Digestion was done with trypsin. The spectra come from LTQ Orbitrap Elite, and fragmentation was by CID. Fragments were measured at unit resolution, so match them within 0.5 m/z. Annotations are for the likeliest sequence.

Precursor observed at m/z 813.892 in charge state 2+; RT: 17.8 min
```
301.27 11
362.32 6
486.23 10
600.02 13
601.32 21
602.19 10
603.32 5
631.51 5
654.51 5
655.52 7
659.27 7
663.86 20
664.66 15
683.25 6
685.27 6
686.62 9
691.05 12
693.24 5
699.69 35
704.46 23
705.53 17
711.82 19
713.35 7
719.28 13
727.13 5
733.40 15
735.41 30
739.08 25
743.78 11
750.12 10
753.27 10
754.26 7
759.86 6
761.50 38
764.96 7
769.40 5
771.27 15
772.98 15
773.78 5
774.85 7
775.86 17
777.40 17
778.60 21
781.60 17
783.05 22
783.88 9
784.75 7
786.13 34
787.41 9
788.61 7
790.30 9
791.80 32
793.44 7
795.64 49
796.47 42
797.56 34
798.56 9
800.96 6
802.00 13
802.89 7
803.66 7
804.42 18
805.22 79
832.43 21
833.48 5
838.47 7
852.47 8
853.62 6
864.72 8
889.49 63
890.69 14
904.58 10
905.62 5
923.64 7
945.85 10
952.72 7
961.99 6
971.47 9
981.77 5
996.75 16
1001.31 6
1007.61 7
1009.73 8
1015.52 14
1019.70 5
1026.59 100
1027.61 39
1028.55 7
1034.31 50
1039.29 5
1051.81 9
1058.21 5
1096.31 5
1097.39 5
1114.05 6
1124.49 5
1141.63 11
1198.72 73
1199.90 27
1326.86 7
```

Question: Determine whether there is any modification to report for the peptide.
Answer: None to report.

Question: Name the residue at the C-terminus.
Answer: That is arginine (R).

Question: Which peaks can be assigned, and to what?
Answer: y6 (704.46); y8 +GA (832.43); y9 +G (889.49); y10 +H (1026.59); y11 +D (1141.63); y12 +G (1198.72); y12(2+) (600.02); y13 +K (1326.86); y13(2+) (663.86); y14(2+) +A (699.69); b4 (301.27); b6 +KG (486.23); b7 +D (601.32); b9 +HG (795.64); b10 +G (852.47); b11 +A (923.64); y11-17 (1124.49); b9-18 (777.40); y16(2+) or b9-17 (778.60); parent-18(2+) (805.22); b7 M+1 (602.19); y8 M+1 (833.48); y9 M+1 (890.69); y10 M+1 (1027.61); y12 M+1 (1199.90)

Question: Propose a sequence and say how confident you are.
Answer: ASAAKGDHGGAGANTWR - high, 99%